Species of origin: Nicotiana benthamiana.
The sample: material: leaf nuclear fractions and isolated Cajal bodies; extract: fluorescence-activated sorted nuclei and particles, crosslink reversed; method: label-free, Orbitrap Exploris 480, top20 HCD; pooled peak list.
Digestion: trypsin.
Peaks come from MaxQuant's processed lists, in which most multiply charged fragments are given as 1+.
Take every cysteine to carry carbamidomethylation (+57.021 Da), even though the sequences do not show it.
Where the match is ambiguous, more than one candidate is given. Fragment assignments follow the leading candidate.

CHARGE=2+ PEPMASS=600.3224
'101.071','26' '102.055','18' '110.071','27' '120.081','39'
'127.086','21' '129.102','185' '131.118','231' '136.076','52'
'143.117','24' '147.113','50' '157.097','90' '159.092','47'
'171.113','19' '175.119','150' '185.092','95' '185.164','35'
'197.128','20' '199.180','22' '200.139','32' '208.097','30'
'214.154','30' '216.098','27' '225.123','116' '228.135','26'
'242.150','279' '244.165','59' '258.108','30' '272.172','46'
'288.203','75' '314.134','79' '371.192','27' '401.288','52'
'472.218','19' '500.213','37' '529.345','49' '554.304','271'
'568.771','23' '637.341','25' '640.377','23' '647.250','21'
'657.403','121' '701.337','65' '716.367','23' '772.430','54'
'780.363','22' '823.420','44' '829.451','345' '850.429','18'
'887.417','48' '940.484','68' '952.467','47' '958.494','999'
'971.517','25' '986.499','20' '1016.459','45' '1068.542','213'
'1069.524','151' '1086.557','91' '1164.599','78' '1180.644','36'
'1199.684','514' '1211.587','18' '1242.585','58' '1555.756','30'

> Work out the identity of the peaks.
175.119 y1 | 288.203 y2 | 401.288 y3 | 529.345 y4 | 657.403 y5 | 772.430 y6 | 829.451 y7 | 958.494 y8 | 1086.557 y9 | 242.150 b2 | 371.192 b3 | 640.377 y5-17 | 940.484 y8-18 | 1068.542 y9-18 | 1069.524 y9-17 | 225.123 b2-17 | 214.154 a2 | 258.108 int. QE | 101.071 imm Q | 102.055 imm E

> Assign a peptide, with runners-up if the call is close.
1. LQEGDQQILR - confident

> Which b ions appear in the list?
b2 and b3.

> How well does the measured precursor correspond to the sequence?
A theoretical m/z of 600.3226 puts the error at -0.3 ppm.

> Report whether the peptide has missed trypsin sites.
The peptide contains none.

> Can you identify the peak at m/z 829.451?
The ion observed at m/z 829.451 is y7. It represents the last 7 residues (GDQQILR), charge 1+.